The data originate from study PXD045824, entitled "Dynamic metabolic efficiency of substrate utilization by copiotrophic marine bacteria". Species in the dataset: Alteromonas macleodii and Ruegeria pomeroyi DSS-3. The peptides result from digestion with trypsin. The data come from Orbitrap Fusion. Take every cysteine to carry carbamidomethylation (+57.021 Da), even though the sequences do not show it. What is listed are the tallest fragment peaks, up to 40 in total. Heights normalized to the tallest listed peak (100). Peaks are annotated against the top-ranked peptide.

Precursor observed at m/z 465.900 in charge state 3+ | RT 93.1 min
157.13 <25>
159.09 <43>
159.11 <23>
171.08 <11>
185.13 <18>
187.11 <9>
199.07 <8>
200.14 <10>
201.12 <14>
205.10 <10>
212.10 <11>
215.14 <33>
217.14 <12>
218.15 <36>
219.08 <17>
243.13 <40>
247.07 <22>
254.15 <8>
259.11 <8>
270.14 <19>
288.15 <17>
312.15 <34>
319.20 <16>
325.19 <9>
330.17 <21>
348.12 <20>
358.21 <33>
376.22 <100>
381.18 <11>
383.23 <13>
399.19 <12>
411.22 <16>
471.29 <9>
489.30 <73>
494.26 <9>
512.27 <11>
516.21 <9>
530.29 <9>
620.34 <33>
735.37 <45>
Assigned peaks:
mz,ion
218.15,y2
319.20,y3
376.22,y4
489.30,y5
620.34,y6
735.37,y7
243.13,b2
330.17,b3
530.29,b5
200.14,y2-18
201.12,y2-17
358.21,y4-18
471.29,y5-18
312.15,b3-18
411.22,b4-18
512.27,b5-18
215.14,a2
159.11,internal SV-28
187.11,internal SV
219.08,internal MD-28
247.07,internal MD
270.14,internal SVT-18
288.15,internal SVT
348.12,internal TMD
Candidate: LESVTMDMLGTAK [0.99]
Elemental formula: C58H102N14O21S2; Calculated mass: 1394.6785 Da; Share of listed intensity explained: 75%; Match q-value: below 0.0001; Protein: Chaperonin GroEL (groEL, Q5LV15); Location: 309-321; Order taken from the database: L1-E2, V4-T5, A12-K13